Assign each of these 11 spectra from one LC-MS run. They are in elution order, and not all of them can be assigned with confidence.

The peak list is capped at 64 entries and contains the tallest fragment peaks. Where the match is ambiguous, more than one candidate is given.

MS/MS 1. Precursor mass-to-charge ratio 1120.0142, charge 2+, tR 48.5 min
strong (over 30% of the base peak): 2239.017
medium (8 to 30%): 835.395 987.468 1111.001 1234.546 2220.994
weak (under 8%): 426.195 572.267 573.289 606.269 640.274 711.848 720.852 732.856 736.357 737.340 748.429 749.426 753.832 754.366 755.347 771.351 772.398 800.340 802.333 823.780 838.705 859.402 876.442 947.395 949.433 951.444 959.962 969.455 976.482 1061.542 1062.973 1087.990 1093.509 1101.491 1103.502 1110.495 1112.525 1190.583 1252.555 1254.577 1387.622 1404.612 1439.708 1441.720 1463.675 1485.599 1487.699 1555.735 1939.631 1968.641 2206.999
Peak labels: b4-17 426.195 | b5 572.267 | b7-18 754.366 | b7-17 755.347 | b7 772.398 | y8 835.395 | b8 859.402 | y9 949.433 | b9-18 969.455 | b9 987.468 | parent-18^2 1111.001 | y11-18 1234.546 | y11 1252.555 | b12-17 1387.622 | b12 1404.612 | parent 2239.017
Possible sequences:
#1 QLNSESLSQW(ox)TNPSTM(ox)ANAK 35%
#2 QLNSESLSQW(ox)TNP(ox)STMANAK 5%
#3 anything else 60%

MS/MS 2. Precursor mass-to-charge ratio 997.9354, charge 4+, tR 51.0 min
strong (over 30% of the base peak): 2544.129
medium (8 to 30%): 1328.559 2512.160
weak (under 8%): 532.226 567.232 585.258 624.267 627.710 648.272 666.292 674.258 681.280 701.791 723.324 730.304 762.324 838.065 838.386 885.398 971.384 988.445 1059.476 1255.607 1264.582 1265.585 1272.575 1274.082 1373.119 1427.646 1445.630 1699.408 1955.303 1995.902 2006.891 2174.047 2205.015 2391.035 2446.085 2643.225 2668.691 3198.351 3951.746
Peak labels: b5 648.272 | b6 762.324 | y7-17 885.398 | b8-17 971.384 | b9 1059.476 | y24^2 1272.575 | b12-18 1328.559 | b13-18 1427.646 | b13 1445.630 | y20 2205.015 | y24 2544.129 | y25 2643.225
Possible sequences:
#1 WM(ox)QVSNPEAGETVPGGQAQTGASTESGRQEW(diox)SSTHPR 20%
#2 W(ox)MQVSNPEAGETVPGGQAQTGASTESGRQEW(diox)SSTHPR 10%
#3 anything else 70%

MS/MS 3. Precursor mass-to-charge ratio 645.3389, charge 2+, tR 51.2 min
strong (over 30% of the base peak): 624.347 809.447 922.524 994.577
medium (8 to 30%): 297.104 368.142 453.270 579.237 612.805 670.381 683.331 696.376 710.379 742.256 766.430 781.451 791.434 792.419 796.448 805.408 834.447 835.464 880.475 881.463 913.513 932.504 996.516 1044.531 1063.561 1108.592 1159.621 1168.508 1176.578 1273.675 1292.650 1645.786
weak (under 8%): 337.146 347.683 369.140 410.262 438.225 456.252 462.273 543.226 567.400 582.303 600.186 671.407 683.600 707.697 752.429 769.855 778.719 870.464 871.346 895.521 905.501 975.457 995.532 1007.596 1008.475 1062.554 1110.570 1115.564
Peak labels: y2 297.104 | y3 368.142 | b6 710.379 | a7 781.451 | b7-18 791.434 | b7-17 792.419 | y7 805.408 | b7 809.447 | b8-17 905.501 | b8 922.524 | y9-18 1044.531 | y9 1062.554 | b10 1108.592 | y10 1176.578
Possible sequences:
#1 INEKPQVIADY 99%
Mods: none
Precursor error: -2.4 ppm
Share of listed intensity explained: 39%
Source protein: Endothelial differentiation-related factor 1 (EDF1, O60869)
Residues: 99-109

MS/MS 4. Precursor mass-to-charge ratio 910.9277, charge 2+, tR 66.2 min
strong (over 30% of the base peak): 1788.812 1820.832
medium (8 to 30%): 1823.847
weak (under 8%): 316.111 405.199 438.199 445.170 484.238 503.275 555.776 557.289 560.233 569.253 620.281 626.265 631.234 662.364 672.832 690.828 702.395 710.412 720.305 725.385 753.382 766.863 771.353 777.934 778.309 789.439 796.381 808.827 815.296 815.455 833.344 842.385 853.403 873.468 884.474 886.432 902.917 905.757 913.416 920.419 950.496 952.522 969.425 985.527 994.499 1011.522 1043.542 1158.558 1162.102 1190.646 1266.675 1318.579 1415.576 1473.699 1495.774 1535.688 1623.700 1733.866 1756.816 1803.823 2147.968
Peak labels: b3 316.111 | y4 503.275 | y5-17 557.289 | b5 631.234 | y12^2 753.382 | b6 778.309 | y7 789.439 | y14^2 853.403 | y8-17 873.468 | y9 1043.542 | b11 1318.579 | parent 1820.832
Possible sequences:
#1 DAEEWFH(ox)TKSAELNK 40%
#2 anything else 60%

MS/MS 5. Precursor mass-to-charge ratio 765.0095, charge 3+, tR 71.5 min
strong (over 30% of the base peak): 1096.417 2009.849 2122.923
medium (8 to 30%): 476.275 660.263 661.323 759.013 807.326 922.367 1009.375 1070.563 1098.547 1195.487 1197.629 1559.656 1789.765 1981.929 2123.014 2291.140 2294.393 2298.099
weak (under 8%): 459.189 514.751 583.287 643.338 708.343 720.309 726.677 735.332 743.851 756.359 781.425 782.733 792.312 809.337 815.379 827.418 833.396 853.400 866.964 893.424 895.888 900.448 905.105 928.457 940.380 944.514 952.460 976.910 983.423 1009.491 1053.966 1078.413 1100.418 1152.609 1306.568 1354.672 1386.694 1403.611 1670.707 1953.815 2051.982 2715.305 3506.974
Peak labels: y4 459.189 | y6 660.263 | b14^2 743.851 | parent-18^3 759.013 | y7 807.326 | y8 922.367 | y17^2 976.910 | y9 1009.375 | a10 1070.563 | y10-18 1078.413 | y10 1096.417 | b10 1098.547 | y11 1195.487 | b11 1197.629 | b13-17 1354.672 | y14 1559.656 | y15-18 1670.707 | y16 1789.765 | y18 2009.849 | y19 2122.923
Possible sequences:
#1 GILGYTEHQVVSSDFNSDTHS 99%
Mods: none
Precursor error: -9.9 ppm
Share of listed intensity explained: 58%
Source protein: Glyceraldehyde-3-phosphate dehydrogenase (GAPDH, P04406)
Residues: 272-292

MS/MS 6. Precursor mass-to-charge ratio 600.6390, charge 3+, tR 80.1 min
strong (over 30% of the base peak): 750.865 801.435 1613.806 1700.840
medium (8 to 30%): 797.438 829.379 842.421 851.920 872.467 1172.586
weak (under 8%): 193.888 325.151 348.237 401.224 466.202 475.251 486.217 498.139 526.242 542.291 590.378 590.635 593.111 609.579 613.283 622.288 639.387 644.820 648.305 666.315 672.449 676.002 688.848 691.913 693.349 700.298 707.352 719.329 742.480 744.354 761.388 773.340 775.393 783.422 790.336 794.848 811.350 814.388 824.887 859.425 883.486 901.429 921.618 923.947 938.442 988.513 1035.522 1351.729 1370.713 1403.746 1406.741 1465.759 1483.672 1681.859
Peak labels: y12^2 693.349 | y13^2 750.865 | y7-18 783.422 | y7 801.435 | y8 872.467 | y10 1172.586 | y14 1613.806 | y15 1700.840
Possible sequences:
#1 VSLDVNH(ox)FAPDELTVK 30%
#2 anything else 70%

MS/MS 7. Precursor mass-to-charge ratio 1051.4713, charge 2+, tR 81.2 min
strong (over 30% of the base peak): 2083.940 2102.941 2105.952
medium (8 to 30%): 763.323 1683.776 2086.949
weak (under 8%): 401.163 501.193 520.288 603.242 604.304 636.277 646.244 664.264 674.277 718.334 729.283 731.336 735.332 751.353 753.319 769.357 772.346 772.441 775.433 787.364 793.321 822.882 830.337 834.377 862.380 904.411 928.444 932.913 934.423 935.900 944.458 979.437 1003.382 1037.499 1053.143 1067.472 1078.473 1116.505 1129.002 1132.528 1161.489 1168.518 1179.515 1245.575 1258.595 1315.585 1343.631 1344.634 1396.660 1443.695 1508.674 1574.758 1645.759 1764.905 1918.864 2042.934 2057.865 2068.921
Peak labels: b4 401.163 | b5 603.242 | y5 604.304 | b6 674.277 | b7-18 769.357 | b7 787.364 | y8 904.411 | b8 934.423 | y9 1067.472 | y10 1168.518 | y11 1315.585 | y14-18 1683.776
Possible sequences:
#1 SPTDW(ox)ALFTYEGNSNDIR 70%
#2 anything else 30%

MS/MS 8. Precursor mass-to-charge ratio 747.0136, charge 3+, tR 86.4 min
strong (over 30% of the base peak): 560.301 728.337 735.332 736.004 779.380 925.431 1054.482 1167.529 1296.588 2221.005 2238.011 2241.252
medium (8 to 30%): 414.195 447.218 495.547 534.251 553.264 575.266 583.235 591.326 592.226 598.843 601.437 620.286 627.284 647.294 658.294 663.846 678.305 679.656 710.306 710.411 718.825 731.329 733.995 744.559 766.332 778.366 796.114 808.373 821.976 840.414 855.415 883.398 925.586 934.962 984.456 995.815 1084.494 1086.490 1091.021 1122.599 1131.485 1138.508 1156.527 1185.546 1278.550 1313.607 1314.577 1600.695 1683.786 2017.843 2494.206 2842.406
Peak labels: internal-LGNE 414.195 | y4 447.218 | y5 560.301 | y10-17^2 620.286 | b7 728.337 | b14^2 731.329 | y6 778.366 | y7 925.431 | y8 1054.482 | b11 1084.494 | y9-17 1138.508 | b12-18 1167.529 | b12 1185.546 | b13-18 1296.588 | y11 1313.607 | b13 1314.577
Possible sequences:
#1 EGFGHLSPTGTTEFW(diox)LGNEK 40%
#2 anything else 60%

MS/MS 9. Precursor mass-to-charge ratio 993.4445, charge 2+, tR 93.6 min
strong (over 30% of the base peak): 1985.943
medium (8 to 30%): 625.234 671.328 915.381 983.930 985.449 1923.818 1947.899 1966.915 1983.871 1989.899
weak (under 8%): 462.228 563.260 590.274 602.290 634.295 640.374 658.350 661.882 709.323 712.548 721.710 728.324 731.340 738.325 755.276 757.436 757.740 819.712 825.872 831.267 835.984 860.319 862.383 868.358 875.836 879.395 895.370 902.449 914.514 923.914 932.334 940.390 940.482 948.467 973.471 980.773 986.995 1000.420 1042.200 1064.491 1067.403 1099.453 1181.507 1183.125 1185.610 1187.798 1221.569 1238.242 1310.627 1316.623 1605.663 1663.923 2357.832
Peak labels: y5 563.260 | b5 625.234 | y6 634.295 | b6 738.325
Possible sequences:
#1 TQLEELEDELQATEDAK with an aluminium ion in place of three protons (+23.958 Da) (unlocalised) 40%
#2 anything else 60%

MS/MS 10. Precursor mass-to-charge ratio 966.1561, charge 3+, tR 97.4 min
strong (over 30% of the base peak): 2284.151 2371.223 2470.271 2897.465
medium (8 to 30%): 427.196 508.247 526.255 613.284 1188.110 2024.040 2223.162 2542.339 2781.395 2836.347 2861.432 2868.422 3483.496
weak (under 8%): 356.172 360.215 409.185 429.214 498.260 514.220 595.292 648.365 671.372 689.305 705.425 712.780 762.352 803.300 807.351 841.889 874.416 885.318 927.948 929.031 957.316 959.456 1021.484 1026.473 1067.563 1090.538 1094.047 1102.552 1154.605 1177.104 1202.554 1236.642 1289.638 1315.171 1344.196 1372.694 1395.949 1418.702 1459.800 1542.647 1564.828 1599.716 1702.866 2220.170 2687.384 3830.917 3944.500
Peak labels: b6-18 409.185 | b6 427.196 | a7 498.260 | b7-18 508.247 | b7 526.255 | b8 613.284 | y6 705.425 | y20^2 1094.047 | y22-18^2 1177.104 | y15 1564.828 | y19 2024.040 | y21 2284.151 | y22 2371.223 | y23 2470.271
Possible sequences:
#1 GGPGSAVSPYPTFNPSSD(-h2o)VAALHKAIM(ox)VK 15%
#2 GGPGSAVSPYPTFNPSS(-h2o)DVAALHKAIM(ox)VK 10%
#3 GGPGSAVSPYPTFNPS(-h2o)SDVAALHKAIM(ox)VK 10%
#4 anything else 65%

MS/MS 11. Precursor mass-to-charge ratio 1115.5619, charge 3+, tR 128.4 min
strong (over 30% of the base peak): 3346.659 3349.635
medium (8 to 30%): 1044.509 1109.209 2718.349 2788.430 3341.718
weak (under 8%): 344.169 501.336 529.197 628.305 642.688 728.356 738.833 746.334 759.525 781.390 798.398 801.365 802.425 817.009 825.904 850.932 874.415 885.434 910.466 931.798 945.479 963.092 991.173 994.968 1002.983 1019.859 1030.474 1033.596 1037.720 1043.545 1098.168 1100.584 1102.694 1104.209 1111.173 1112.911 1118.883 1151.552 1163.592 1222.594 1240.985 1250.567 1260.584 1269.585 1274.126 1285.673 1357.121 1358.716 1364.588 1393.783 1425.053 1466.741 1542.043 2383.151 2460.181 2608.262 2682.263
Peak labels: y4 501.336 | b7 628.305 | b9 798.398 | y7 802.425 | b10 945.479 | y19^2 1030.474 | y10 1100.584 | y24^2 1274.126 | b14 1285.673 | y23-17 2383.151
Possible sequences:
#1 LAGGN(deam)DVGIFVAGIQEGTSAEQEGLQEGDQILK 45%
#2 anything else 55%

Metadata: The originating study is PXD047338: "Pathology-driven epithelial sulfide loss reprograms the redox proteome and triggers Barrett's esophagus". The material is from Homo sapiens. Peptides were produced with trypsin as the protease. Instrument = timsTOF Pro 2.